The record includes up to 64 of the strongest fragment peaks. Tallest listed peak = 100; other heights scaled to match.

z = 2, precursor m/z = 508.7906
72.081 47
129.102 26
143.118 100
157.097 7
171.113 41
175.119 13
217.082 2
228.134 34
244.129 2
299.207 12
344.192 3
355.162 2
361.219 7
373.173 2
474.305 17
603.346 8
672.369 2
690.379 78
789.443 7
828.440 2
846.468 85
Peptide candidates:
- AVGVSEISVR - confident, 99%
Explained intensity: 97%
Bond coverage: 7 of 9
From protein: Uncharacterized protein (DPMN_108715, A0A9D4K9F4)
Measured neutral mass: 1015.567 Da
Order not fixed by the main ion series: A1-V2, S8-V9
Peak labels: 143.12 = a2, 846.47 = y8, 690.38 = y6, 72.08 = Imm-V, 171.11 = b2, 228.13 = b3, 129.10 = internal-VG-CO, 474.31 = y4, 175.12 = y1, 603.35 = y5, 789.44 = y7, 157.10 = internal-VG, 361.22 = y3, 344.19 = y3-NH3, 217.08 = internal-SE, 672.37 = y6-H2O, 373.17 = internal-GVSE, 244.13 = internal-GVS

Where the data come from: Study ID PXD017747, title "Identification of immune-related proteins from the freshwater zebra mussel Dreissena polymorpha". Sample origin: Dreissena polymorpha. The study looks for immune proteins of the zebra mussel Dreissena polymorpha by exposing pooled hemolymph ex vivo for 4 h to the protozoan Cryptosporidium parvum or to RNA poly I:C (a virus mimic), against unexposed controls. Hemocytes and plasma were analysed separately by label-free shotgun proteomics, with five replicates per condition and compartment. Protein digestion was performed with trypsin. The spectra were recorded on Q Exactive HF.